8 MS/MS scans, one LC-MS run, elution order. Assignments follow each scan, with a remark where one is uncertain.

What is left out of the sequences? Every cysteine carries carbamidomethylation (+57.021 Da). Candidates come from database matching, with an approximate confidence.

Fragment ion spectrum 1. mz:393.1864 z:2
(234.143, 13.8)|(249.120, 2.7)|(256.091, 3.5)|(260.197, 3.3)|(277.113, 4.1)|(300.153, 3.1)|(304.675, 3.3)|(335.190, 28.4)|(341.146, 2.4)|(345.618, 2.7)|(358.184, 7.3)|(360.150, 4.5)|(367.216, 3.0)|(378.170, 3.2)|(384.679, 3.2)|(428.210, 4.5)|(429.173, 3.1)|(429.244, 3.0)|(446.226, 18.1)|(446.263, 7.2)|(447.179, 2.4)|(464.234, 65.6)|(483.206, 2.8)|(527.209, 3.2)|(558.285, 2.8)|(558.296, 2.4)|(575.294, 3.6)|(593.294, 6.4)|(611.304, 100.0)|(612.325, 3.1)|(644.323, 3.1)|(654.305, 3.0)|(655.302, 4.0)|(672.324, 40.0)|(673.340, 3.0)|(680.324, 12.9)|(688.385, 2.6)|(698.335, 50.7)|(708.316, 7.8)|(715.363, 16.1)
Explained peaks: y2 234.143; y3 335.190; y4 464.234; y5 611.304; y6 698.335; y4-18 446.226; y5-18 593.294; y6-18 680.324; prec-17(2+) 384.679
Rank 1: SSFETSK (probable, 95%)
Bond coverage: 5 of 6
Protein match: ATP citrate synthase (NEF87_000072, A0ABY6HJT3)

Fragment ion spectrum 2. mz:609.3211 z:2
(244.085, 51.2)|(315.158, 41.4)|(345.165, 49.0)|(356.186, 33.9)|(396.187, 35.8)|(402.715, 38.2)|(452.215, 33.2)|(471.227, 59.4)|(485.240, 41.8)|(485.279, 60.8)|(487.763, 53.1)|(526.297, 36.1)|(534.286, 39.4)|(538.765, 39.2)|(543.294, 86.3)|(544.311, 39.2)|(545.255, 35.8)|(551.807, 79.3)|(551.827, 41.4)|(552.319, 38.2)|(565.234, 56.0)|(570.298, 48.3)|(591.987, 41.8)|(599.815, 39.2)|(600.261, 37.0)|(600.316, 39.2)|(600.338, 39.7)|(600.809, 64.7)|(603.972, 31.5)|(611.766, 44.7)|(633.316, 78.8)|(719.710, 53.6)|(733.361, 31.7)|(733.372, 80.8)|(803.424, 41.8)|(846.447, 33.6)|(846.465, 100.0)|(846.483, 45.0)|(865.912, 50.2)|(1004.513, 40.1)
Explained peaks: y6 733.372; y7 846.465; y9(2+) 551.807; b4 485.279; y9-17(2+) 543.294; prec-18(2+) 600.316; prec-17(2+) 600.809
Rank 1: DQKIEELSQK (unlikely, 30%)

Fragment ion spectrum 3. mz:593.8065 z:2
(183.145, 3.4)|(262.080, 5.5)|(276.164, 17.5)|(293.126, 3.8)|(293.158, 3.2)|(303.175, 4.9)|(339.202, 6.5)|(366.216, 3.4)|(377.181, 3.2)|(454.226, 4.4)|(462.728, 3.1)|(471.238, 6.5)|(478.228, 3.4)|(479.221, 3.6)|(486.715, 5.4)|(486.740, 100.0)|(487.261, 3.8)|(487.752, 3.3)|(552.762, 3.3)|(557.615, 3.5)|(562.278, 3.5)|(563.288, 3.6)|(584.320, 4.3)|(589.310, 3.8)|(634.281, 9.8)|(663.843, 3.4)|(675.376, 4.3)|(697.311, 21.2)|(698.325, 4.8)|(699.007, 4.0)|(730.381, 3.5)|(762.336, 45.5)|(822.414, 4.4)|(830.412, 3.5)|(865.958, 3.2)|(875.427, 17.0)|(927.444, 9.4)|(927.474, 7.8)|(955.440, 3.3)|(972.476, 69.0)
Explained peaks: nothing assigned
Rank 1: unknown

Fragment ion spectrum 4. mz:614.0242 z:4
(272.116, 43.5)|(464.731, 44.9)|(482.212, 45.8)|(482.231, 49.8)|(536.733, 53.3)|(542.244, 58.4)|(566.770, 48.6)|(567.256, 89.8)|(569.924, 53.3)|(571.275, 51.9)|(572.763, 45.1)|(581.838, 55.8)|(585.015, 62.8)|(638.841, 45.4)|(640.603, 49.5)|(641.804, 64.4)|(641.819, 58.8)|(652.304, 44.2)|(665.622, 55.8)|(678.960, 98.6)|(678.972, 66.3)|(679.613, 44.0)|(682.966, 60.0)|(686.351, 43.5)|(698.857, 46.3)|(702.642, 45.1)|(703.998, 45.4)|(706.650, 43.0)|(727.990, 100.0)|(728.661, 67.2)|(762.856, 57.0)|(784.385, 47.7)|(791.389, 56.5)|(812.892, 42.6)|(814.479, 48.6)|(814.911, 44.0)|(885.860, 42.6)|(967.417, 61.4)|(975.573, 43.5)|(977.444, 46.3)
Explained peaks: nothing assigned
Rank 1: no reliable match

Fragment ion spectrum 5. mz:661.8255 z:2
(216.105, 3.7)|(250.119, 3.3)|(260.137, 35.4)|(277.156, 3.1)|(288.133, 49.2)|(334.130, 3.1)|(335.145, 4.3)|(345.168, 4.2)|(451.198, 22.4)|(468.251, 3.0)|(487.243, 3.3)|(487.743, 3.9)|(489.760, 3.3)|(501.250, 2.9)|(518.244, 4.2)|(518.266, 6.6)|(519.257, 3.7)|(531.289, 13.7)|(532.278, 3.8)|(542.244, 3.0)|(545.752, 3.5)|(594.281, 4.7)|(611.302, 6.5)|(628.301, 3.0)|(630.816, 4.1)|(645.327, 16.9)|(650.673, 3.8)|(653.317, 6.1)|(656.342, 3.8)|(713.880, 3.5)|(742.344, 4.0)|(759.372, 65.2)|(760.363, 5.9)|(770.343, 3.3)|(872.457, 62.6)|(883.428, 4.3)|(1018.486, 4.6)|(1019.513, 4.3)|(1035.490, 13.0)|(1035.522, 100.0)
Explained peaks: nothing assigned
Rank 1: unknown

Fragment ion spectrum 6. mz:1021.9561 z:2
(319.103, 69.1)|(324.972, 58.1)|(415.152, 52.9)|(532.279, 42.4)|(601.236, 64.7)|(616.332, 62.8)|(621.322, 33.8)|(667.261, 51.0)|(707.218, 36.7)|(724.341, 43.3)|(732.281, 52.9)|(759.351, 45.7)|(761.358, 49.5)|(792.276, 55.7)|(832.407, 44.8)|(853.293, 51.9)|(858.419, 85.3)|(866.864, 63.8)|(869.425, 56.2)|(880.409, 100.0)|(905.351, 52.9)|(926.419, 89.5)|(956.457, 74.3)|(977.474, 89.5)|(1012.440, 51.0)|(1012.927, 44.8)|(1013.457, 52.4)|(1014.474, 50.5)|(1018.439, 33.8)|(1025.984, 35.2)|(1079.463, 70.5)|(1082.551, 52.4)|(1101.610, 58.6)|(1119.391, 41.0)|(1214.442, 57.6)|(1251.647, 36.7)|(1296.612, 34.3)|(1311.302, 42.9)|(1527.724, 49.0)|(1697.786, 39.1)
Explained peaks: nothing assigned
Rank 1: no reliable match

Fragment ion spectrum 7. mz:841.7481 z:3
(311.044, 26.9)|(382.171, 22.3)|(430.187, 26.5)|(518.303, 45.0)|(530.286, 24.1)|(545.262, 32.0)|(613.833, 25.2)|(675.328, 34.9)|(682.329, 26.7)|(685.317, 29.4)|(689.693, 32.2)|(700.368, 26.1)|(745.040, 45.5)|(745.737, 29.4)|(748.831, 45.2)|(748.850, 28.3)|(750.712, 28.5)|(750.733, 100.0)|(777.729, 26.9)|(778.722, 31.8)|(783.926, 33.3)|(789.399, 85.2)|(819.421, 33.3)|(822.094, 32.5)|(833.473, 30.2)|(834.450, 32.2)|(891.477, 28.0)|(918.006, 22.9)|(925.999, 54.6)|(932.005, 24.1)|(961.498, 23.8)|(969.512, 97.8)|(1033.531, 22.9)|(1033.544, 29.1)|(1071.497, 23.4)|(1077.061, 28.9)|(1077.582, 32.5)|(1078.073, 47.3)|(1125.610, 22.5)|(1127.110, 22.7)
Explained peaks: nothing assigned
Rank 1: unknown

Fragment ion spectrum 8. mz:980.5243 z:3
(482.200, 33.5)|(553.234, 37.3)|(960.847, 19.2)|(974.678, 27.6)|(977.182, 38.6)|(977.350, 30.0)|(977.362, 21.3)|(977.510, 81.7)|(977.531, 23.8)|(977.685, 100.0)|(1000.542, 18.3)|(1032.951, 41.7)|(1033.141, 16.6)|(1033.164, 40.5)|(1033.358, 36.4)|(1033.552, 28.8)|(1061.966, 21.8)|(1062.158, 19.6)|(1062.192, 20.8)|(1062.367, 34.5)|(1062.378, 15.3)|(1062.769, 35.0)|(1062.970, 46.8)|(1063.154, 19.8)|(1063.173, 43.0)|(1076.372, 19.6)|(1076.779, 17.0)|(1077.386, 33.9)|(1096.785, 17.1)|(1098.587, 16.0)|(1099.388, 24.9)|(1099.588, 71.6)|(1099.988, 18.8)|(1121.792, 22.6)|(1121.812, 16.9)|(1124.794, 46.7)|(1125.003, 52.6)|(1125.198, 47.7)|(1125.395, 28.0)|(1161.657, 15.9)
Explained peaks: nothing assigned
Rank 1: no reliable match

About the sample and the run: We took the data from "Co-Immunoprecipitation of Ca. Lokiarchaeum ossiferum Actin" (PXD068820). Sampled organism(s): Candidatus Lokiarchaeum ossiferum. Mild formaldehyde crosslinking, detergent lysis, anti-Lokiactin or IgG magnetic-bead IP; on-bead LysC/trypsin digestion, C18 StageTips; nanoLC (Aurora C18, 60 min gradient) on timsTOF HT in DDA-PASEF mode; FragPipe label-free quantification. Enzyme used for proteolysis: trypsin. The instrument in this experiment was timsTOF HT.